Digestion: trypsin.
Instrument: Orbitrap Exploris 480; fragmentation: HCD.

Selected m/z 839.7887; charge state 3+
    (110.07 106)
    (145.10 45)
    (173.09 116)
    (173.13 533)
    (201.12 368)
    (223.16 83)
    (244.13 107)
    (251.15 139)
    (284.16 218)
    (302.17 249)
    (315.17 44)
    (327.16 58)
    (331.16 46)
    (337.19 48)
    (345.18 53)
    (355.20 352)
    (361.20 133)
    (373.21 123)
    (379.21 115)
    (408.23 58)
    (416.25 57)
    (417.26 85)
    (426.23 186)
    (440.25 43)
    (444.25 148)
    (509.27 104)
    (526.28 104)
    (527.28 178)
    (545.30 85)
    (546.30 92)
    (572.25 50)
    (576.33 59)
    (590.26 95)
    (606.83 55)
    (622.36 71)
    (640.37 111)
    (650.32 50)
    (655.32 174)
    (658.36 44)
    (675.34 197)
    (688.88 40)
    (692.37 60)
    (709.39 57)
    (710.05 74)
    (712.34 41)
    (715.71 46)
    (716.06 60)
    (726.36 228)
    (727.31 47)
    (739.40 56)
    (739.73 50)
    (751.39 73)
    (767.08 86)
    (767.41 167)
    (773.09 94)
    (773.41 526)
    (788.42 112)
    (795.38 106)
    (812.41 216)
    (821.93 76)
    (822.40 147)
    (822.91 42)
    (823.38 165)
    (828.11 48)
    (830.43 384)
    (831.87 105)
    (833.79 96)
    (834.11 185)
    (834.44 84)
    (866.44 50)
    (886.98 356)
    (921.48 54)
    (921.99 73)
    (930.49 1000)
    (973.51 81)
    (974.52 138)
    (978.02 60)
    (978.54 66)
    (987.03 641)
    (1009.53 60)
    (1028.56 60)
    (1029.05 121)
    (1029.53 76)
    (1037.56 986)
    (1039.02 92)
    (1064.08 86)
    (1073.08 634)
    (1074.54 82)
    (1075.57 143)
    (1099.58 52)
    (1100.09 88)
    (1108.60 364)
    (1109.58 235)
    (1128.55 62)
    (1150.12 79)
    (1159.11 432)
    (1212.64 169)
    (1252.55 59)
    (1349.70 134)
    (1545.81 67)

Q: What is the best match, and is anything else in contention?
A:
- SLTAATLSINPVHHTSVIEEGGRK	0.99

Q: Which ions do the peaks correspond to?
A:
y17++: 930.49
y19++: 1037.56
y18++: 987.03
y20++: 1073.08
a2+: 173.13
y14++: 773.41
y22++: 1159.11
y15++: 830.43
b2+: 201.12
y21++: 1108.60
y16++: 886.98
b4-H2O+: 355.20
b3+: 302.17
b3-H2O+: 284.16
y6+: 675.34
b5-H2O+: 426.23
precursor-NH3+++: 834.11
b6-H2O+: 527.28
y11+: 1212.64
b5+: 444.25
y10+: 1075.57
y9+: 974.52
y12+: 1349.70
b4+: 373.21
y19-NH3++: 1029.05
int(TA): 173.09
y7+: 788.42
b7-H2O+: 640.37
int(TAA): 244.13
immonium H: 110.07
precursor-H2O+++: 833.79
y5+: 546.30
y21-NH3++: 1100.09
y20-H2O++: 1064.08
b6+: 545.30
y4+: 417.26
y22-H2O++: 1150.12
y14+: 1545.81
y19-H2O++: 1028.56
b19-NH3++: 978.02
a5+: 416.25
y21+++: 739.40
y11++: 606.83
y17-H2O++: 921.48
int(TAAT): 345.18
y21-H2O++: 1099.58
int(TA-CO): 145.10
int(SIN): 315.17